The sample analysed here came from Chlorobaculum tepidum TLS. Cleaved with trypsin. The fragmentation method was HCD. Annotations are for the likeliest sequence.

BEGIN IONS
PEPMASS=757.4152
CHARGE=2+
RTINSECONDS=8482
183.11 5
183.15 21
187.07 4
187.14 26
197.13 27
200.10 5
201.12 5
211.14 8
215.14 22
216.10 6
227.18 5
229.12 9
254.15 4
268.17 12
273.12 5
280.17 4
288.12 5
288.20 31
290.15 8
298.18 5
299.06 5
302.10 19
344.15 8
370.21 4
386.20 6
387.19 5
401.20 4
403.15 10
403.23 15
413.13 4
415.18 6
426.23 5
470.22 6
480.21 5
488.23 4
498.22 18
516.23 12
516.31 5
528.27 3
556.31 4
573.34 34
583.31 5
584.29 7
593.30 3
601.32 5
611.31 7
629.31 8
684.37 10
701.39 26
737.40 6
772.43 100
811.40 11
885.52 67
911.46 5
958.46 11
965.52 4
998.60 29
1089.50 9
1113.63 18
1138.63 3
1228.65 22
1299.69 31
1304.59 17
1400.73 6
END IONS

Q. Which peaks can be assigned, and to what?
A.
y2: 290.15
y3: 403.23
y4: 516.31
y5: 573.34
y6: 701.39
y7: 772.43
y8: 885.52
y9: 998.60
y10: 1113.63
y11: 1228.65
y12: 1299.69
y13: 1400.73
b2: 215.14
b4: 401.20
b5: 516.23
b6: 629.31
y2-17: 273.12
y3-17: 386.20
y5-17: 556.31
y6-17: 684.37
b2-18: 197.13
b3-18: 268.17
b5-18: 498.22
b6-18: 611.31
a2: 187.14
a5: 488.23
a6: 601.32
int. AD: 187.07
int. AQ: 200.10
int. DL-28: 201.12
int. LL: 227.18
int. DL: 229.12
int. TAD: 288.12
int. ADD: 302.10
int. DDL: 344.15
int. LAQG: 370.21
int. TADD: 403.15
int. ADDL: 415.18

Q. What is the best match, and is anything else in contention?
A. LTADDLLAQGIIDR (almost certain)

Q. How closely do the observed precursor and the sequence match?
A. Error in ppm: +0.7 (calculated m/z 757.4147).

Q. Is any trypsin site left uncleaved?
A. No site was missed.